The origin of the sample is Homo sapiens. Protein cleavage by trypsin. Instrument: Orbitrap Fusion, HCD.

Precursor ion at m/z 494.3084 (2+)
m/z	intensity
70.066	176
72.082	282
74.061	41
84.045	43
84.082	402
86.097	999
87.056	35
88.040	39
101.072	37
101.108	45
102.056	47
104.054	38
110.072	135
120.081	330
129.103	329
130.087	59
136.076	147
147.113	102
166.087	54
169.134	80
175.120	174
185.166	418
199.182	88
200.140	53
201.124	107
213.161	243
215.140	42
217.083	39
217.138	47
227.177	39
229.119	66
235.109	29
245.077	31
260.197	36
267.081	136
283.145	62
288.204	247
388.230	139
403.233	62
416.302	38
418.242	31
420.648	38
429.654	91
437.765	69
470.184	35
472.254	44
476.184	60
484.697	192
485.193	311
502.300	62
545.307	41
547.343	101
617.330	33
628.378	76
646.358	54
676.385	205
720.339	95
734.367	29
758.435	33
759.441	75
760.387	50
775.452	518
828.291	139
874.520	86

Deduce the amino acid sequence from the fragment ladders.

The 2+ precursor at m/z 494.3084 corresponds to a neutral mass of 986.602 Da.

Here is the y series, read from the C-terminus and starting from water plus a proton (19.018):
y1 175.120: +156.102 = R
y3 416.302: +241.182 = tentatively K + L/I, order unknown
y4 547.343: +131.041 = M
y5 676.385: +129.042 = E
y6 775.452: +99.067 = V
y7 874.520: +99.068 = V
Delta mass, final y ion to intact peptide (MH+): 113.09 = L/I

Reading, N- to C-terminus: LVVEM<241.182>R (unresolved stretches are given as masses). I and L are not distinguished.

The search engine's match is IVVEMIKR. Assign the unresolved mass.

IK accounts for the 241.182 gap (calc. 241.179).
Whole peptide: calculated 986.595 Da, measured 986.602.

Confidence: 98%
Fragment matches: immonium V = 72.082 | immonium E-H2O = 84.045 | immonium K-NH3 = 84.082 | immonium L/I = 86.097 | immonium K = 101.108 | immonium E = 102.056 | immonium M = 104.054 | y1 = 175.120 | a2 = 185.166 | int VE-CO = 201.124 | b2 = 213.161 | int VE = 229.119 | y6++ = 388.230 | y3 = 416.302 | y7++ = 437.765 | y4 = 547.343 | y5 = 676.385 | y6 = 775.452 | y7 = 874.520